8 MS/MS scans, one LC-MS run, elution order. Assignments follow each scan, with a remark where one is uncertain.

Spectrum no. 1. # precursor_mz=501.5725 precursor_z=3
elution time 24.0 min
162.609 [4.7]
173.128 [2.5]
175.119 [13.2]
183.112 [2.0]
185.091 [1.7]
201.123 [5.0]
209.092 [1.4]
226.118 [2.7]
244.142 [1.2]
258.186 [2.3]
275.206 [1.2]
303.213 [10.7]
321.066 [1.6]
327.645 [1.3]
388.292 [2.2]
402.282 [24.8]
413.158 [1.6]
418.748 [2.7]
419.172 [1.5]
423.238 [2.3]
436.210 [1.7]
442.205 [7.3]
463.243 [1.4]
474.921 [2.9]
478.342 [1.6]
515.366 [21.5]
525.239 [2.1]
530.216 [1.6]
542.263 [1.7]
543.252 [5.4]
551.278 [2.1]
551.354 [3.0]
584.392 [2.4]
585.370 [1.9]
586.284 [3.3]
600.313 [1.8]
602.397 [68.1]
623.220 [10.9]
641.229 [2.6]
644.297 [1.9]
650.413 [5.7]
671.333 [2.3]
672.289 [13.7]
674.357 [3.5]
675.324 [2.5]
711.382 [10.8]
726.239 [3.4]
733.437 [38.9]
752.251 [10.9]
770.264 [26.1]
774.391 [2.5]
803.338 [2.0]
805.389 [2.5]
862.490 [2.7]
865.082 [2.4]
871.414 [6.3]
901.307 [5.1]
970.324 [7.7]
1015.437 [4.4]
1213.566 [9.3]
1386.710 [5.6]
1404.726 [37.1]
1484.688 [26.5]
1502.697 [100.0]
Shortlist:
1) SRS[+79.9663]ETEMSLVKR, 95%
PTMs: phosphorylation on S3 | Share of listed intensity explained: 67%
Ions assigned: 175.119: y1+; 303.213: y2+; 402.282: y3+; 515.366: y4+; 258.186: y4++; 602.397: y5+; 733.437: y6+; 244.142: b2+; 641.229: b5+; 770.264: b6+; 901.307: b7+; 584.392: y5-H2O+; 585.370: y5-NH3+; 442.205: b4-H3PO4+; 543.252: b5-H3PO4+; 623.220: b5-H2O+; 672.289: b6-H3PO4+; 803.338: b7-H3PO4+; 970.324: b8-H2O+; 1502.697: precursor+; 173.128: internal-SL-CO; 183.112: internal-SL-H2O; 201.123: internal-SL

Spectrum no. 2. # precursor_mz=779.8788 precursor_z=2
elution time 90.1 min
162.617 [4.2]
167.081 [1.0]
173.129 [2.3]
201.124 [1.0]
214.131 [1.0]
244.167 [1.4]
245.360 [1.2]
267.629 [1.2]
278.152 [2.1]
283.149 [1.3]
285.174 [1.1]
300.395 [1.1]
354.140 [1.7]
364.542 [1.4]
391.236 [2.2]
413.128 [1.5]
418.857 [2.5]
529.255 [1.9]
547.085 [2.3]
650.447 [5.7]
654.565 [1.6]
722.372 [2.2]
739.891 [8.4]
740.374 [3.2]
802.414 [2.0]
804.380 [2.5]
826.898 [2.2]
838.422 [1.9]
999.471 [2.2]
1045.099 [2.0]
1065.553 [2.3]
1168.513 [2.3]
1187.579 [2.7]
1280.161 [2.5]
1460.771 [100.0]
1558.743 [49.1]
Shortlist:
1) RGS[+79.9663]LGAVTMSQLMK, 90%
PTMs: phosphorylation on S3 | Share of listed intensity explained: 29%
Ions assigned: 278.152: y2+; 391.236: y3+; 838.422: y7+; 1065.553: y10+; 214.131: b2+; 1168.513: b11+; 283.149: b3-H3PO4+; 804.380: b8-H2O+; 1558.743: precursor+

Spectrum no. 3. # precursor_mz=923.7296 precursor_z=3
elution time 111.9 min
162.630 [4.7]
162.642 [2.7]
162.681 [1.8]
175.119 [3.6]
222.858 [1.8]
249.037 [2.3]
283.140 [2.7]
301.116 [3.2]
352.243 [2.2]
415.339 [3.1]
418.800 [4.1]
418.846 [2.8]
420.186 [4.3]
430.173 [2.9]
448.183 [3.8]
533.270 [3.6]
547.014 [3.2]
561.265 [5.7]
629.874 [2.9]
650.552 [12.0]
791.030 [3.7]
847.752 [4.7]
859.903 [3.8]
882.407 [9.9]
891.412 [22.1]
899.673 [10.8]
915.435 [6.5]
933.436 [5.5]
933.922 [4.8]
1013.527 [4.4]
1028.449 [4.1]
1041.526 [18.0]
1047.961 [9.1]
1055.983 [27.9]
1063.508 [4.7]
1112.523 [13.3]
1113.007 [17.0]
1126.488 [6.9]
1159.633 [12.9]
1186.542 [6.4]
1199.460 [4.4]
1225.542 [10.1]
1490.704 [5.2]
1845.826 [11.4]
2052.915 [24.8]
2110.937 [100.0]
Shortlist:
1) S[+79.9663]SGSFLGGMFGGNHKVEDAC[+57.0215]EIYAR, 40%
2) SS[+79.9663]GSFLGGMFGGNHKVEDAC[+57.0215]EIYAR, 25%
3) SSGS[+79.9663]FLGGMFGGNHKVEDAC[+57.0215]EIYAR, 25%
Ions assigned (first sequence): 175.119: y1+; 882.407: y7+; 1126.488: y9+; 1225.542: y10+; 1490.704: y12+; 859.903: y15++; 933.436: y16++; 2110.937: y19+; 1055.983: y19++; 1112.523: y20++; 301.116: b4-H3PO4+; 448.183: b5-H3PO4+; 561.265: b6-H3PO4+

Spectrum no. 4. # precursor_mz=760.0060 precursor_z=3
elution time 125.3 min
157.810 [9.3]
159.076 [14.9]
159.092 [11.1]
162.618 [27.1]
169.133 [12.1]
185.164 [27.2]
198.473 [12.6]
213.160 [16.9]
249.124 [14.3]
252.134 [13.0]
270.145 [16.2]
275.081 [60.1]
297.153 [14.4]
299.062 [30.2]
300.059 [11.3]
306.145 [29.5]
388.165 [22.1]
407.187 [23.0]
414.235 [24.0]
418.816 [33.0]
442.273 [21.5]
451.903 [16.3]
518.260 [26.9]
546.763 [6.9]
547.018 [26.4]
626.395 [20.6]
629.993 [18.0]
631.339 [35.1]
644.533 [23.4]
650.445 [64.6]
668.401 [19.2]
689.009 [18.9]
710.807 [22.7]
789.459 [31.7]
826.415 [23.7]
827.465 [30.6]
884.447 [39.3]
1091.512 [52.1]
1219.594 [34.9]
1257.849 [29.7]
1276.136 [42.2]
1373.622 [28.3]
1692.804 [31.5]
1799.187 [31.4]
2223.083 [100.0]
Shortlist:
1) SAFTPATLSGSS[+79.9663]PS[+79.9663]PVLGQGEK, 40%
2) SAFTPATLS[+79.9663]GSSPS[+79.9663]PVLGQGEK, 20%
3) SAFTPAT[+79.9663]LSGSSPS[+79.9663]PVLGQGEK, 15%
4) SAFTPATLSGS[+79.9663]SPS[+79.9663]PVLGQGEK, 5%
Ions assigned (first sequence): 518.260: y5+; 631.339: y6+; 827.465: y8+; 414.235: y8++; 1091.512: y10+; 159.076: b2+; 306.145: b3+

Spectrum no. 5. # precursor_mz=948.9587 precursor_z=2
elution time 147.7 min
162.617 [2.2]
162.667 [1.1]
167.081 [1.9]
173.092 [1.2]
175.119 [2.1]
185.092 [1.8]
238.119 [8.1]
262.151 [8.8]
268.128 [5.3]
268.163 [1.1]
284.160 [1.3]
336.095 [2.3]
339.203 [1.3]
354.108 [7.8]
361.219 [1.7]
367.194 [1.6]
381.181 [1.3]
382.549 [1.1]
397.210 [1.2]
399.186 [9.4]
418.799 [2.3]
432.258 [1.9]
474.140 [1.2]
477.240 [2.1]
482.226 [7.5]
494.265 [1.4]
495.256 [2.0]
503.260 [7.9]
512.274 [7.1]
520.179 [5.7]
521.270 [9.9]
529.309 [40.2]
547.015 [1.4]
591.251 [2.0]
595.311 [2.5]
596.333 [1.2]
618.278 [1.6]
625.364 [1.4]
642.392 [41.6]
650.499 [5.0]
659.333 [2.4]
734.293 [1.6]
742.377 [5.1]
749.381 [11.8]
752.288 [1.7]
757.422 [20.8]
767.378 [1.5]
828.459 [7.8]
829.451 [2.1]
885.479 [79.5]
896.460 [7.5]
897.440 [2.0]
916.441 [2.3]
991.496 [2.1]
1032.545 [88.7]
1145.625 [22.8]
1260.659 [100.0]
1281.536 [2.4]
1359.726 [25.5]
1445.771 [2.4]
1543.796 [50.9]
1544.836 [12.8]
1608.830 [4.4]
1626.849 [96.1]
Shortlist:
1) ATT[+79.9663]PSVDLFGADLPAVSR, 98%
PTMs: phosphorylation on T3 | Share of listed intensity explained: 83%
Ions assigned: 175.119: y1+; 262.151: y2+; 361.219: y3+; 432.258: y4+; 529.309: y5+; 642.392: y6+; 757.422: y7+; 828.459: y8+; 885.479: y9+; 1032.545: y10+; 1145.625: y11+; 1260.659: y12+; 1359.726: y13+; 1543.796: y15+; 173.092: b2+; 354.108: b3+; 752.288: b7+; 625.364: y6-NH3+; 1626.849: y16-H3PO4+; 336.095: b3-H2O+; 520.179: b5-H2O+; 167.081: internal-PS-H2O; 185.092: internal-PS; 284.160: internal-PSV; 397.210: internal-ADLP; 399.186: internal-PSVD; 512.274: internal-PSVDL

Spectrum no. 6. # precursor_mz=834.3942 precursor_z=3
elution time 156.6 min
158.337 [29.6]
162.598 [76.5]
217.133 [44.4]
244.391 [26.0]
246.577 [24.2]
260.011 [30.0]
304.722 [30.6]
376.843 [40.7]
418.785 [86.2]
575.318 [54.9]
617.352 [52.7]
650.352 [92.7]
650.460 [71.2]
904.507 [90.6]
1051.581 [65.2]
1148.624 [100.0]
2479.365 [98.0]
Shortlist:
1) QES[+79.9663]QDIVLGGDMPFSSIQATVAK, 60%
Ions assigned: 617.352: y6+; 904.507: y9+; 1051.581: y10+; 1148.624: y11+

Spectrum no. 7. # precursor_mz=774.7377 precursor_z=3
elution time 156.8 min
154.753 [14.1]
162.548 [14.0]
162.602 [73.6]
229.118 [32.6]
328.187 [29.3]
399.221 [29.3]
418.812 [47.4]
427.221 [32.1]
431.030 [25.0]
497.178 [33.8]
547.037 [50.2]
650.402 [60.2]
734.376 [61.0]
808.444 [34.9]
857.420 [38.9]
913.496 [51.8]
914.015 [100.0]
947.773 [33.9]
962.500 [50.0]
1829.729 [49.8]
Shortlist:
1) LDVAPISEIIEIKS[+79.9663]PDTFVR, 85%
PTMs: phosphorylation on S14 | Share of listed intensity explained: 38%
Ions assigned: 734.376: y6+; 857.420: y14++; 962.500: y16++; 229.118: b2+; 328.187: b3+; 399.221: b4+; 808.444: y14-H3PO4++; 913.496: y16-H3PO4++

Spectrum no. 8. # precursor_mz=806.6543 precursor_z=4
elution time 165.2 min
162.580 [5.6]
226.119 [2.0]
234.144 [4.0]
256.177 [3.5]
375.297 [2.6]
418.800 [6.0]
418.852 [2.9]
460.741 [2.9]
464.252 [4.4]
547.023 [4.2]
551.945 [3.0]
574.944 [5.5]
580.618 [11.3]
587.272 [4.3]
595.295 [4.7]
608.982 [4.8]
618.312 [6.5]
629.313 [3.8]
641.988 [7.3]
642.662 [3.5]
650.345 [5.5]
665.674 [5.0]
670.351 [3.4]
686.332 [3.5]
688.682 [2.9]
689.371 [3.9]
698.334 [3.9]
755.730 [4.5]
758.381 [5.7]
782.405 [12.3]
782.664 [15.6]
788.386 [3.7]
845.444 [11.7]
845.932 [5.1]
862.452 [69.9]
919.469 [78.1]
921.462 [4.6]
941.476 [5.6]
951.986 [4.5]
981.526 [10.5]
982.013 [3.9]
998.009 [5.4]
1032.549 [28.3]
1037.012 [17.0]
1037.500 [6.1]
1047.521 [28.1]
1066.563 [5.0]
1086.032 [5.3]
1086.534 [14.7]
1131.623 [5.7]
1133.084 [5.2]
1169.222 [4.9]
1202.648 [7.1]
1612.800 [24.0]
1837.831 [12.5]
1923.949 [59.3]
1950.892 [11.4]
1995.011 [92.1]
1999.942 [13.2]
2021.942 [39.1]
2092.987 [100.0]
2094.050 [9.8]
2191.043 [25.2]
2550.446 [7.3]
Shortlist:
1) RVPQSASAS[+79.9663]AGLSALGHS[+79.9663]LAAVIGPAVMMVSK, 15%
2) RVPQS[+79.9663]ASASAGLSALGHS[+79.9663]LAAVIGPAVMMVSK, 15%
3) RVPQSAS[+79.9663]ASAGLSALGHS[+79.9663]LAAVIGPAVMMVSK, 15%
4) RVPQSASAS[+79.9663]AGLS[+79.9663]ALGHSLAAVIGPAVMMVSK, 10%
Ions assigned (first sequence): 234.144: y2+; 464.252: y4+; 595.295: y5+; 862.452: y8+; 919.469: y9+; 1032.549: y10+; 1131.623: y11+; 1202.648: y12+; 845.932: y16++; 1066.563: y21++; 256.177: b2+; 1837.831: b18+; 1950.892: b19+; 2021.942: b20+; 2092.987: b21+; 698.334: b21+++; 1086.534: y22-NH3++; 758.381: b16-H2O++; 1923.949: b20-H3PO4+; 1995.011: b21-H3PO4+; 998.009: b21-H3PO4++; 2094.050: b22-H3PO4+; 1047.521: b22-H3PO4++; 226.119: internal-PQ; 629.313: internal-PAVMMV

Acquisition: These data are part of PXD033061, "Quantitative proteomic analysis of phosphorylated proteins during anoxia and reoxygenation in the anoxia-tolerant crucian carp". Source species: Carassius carassius. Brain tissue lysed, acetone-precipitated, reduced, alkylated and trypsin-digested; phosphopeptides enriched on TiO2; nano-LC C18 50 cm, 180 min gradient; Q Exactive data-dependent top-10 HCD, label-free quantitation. Experimental condition: material: brain; extract: phosphopeptides (TiO2 enrichment). Protease used: trypsin. Spectra were acquired on Q Exactive.